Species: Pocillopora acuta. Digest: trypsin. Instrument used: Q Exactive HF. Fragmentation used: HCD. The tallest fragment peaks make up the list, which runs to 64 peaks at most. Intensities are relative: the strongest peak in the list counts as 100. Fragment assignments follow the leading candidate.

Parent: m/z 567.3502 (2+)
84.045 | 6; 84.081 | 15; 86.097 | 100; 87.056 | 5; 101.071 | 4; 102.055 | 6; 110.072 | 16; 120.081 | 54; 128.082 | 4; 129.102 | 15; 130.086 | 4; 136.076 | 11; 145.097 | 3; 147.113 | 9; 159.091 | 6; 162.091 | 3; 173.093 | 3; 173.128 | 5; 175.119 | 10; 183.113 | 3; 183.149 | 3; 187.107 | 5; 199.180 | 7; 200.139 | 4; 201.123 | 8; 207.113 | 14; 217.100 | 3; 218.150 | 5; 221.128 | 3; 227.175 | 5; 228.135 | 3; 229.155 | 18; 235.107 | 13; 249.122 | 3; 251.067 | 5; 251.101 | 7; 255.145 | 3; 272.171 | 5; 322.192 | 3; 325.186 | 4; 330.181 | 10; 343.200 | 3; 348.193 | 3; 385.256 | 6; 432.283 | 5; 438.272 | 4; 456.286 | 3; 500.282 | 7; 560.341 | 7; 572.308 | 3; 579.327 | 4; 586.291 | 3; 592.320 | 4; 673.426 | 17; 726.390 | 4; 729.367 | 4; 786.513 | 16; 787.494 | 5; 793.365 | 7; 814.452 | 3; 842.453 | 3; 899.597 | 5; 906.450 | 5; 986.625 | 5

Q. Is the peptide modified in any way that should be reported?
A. No, there is none to report.

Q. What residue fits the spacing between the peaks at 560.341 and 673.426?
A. It works out to 113.085, which fits leucine or isoleucine (L/I) (residue mass 113.084).

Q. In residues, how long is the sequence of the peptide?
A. 10 residues.

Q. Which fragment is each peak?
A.
147.113: y1
218.150: y2
432.283: y4
560.341: y5
673.426: y6
786.513: y7
899.597: y8
986.625: y9
235.107: b2
348.193: b3
129.102: y1-H2O
130.086: y1-NH3
200.139: y2-H2O
201.123: y2-NH3
217.100: b2-H2O
330.181: b3-H2O
207.113: a2
199.180: int(IL-CO)
227.175: int(IL)
325.186: int(LQT-H2O)
343.200: int(LQT)
456.286: int(LLQT)
84.045: imm Q-NH3
84.081: imm K-NH3
86.097: imm L/I
101.071: imm Q
120.081: imm F

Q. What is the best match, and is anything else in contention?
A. {"FSILLQTIAK": "high"}

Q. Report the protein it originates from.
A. Beta-galactosidase (pdam_00007232, A0A3M6US88, Pocillopora damicornis), residues 358 to 367; the same sequence is also encoded elsewhere (other genes: 1).

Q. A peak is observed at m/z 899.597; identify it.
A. Identity of m/z 899.597: y8 - the last 8 residues (ILLQTIAK), charge 1+.